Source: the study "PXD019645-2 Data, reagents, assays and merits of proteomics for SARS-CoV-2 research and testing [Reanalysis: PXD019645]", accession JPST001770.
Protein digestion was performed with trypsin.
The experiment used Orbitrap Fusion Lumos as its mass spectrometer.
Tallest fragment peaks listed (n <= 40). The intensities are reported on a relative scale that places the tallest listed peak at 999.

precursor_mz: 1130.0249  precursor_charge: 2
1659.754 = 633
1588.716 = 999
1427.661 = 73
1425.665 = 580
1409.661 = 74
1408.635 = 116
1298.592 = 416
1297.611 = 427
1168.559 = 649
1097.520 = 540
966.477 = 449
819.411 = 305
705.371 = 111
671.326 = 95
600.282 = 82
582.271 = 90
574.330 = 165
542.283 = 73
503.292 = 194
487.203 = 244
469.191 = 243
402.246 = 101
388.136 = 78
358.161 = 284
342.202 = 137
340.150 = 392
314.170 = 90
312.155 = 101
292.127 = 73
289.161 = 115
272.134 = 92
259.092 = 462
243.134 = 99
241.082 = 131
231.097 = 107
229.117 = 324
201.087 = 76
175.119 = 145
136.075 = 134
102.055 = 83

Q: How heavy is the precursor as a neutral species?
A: The neutral mass is 2258.035 Da, from (m/z − 1.00728) × 2.

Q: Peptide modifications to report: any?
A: No, there is none to report.

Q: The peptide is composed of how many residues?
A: Length: 19 residues.

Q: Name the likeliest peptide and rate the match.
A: EEVELAYQEAMFNMATLNR [99%]

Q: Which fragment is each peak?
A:
  1588.72 y13
  1168.56 y10
  1659.75 y14
  1425.67 y12
  1097.52 y9
  259.09 b2
  966.48 y8
  1297.61 y11
  340.15 b3-H2O
  229.12 internal-EV
  819.41 y7
  358.16 b3
  487.20 b4
  469.19 b4-H2O
  503.29 y4
  574.33 y5
  175.12 y1
  342.20 internal-VEL
  136.08 Y immonium
  241.08 b2-H2O
  1408.64 y12-NH3
  289.16 y2
  705.37 y6
  231.10 a2
  402.25 y3
  243.13 internal-EL
  671.33 b6
  272.13 y2-NH3
  314.17 internal-ELA
  582.27 b5-H2O
  102.06 a1
  600.28 b5
  201.09 internal-EA
  292.13 internal-YQ

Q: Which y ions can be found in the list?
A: y1, y2, y3, y4, y5, y6, y7, y8, y9, y10, y11, y12, y13 and y14.

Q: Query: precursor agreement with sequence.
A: Calculated m/z: 1130.0247; error: +0.2 ppm.